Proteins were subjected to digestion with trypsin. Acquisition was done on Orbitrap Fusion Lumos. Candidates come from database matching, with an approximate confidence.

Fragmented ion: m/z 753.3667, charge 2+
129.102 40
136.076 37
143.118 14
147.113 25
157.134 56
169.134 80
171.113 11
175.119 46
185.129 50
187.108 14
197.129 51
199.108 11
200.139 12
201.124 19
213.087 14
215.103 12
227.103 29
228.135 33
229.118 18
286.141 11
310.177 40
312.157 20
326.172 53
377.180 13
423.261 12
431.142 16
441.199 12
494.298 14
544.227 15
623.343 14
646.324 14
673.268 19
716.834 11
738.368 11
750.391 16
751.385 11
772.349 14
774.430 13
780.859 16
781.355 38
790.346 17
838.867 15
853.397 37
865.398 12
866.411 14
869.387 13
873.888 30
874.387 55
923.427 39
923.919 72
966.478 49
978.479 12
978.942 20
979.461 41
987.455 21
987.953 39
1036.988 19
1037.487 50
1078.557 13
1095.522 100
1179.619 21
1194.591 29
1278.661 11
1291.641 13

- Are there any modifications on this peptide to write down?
  No, there is none to report.

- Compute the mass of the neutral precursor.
  The neutral mass is 1504.719 Da, from (m/z − 1.00728) × 2.

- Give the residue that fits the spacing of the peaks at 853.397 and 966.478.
  The gap comes to 113.081. The residue that fits is leucine or isoleucine (L/I), residue mass 113.084.

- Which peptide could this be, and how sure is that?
  VDPVEIDDEAIYK, highly likely, 90%

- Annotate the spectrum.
  1095.522 y9; 326.172 internal PVE; 966.478 y8; 310.177 y2; 129.102 y1-H2O; 136.076 immonium Y; 853.397 y7; 1194.591 y10; 147.113 y1; 312.157 b3; 431.142 internal DDEA; 187.108 a2; 646.324 y11 2+; 623.343 y5; 494.298 y4; 1291.641 y11; 423.261 y3; 215.103 b2; 865.398 b8-H2O; 441.199 internal DPVE; 738.368 y6

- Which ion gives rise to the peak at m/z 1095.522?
  m/z 1095.522 is y9: the last 9 residues (EIDDEAIYK), charge 1+.

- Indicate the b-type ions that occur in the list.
  b2 and b3.

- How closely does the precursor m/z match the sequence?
  That is an error of -7.2 ppm, since the calculated m/z is 753.3721.